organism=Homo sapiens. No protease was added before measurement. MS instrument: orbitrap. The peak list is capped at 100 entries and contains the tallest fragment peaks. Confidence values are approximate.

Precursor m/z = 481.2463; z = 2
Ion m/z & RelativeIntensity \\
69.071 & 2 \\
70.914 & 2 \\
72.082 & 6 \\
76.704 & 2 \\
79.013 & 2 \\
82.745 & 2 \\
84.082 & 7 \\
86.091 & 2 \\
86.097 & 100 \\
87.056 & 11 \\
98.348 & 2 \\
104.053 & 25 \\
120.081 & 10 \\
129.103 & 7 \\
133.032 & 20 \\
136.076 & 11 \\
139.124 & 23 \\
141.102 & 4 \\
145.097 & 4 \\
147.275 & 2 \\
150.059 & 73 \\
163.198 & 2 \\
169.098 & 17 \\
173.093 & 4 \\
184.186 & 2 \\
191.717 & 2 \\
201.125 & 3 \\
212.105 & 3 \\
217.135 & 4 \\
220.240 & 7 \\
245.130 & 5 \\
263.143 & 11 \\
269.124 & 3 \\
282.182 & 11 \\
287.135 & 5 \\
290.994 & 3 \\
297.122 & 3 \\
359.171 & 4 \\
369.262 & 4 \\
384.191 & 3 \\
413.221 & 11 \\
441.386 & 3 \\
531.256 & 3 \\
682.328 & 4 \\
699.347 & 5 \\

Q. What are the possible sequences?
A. {"ATNPFPAIM": 0.99}

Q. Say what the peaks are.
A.
86.097 → L/I immonium
87.056 → N immonium
104.053 → M immonium
120.081 → F immonium
141.102 → internal PA-CO
145.097 → a2
150.059 → y1
169.098 → internal PA
173.093 → b2
212.105 → internal NP
245.130 → y2-H2O
263.143 → y2
269.124 → b3-H2O
282.182 → internal PAI
287.135 → b3
359.171 → internal NPF
384.191 → b4
413.221 → y4-H2O
531.256 → b5
699.347 → b7

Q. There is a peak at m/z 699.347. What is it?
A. m/z 699.347 is assigned as b7, that is, the first 7 residues (ATNPFPA), charge 1+.

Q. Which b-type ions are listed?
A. b2, b3, b4, b5 and b7.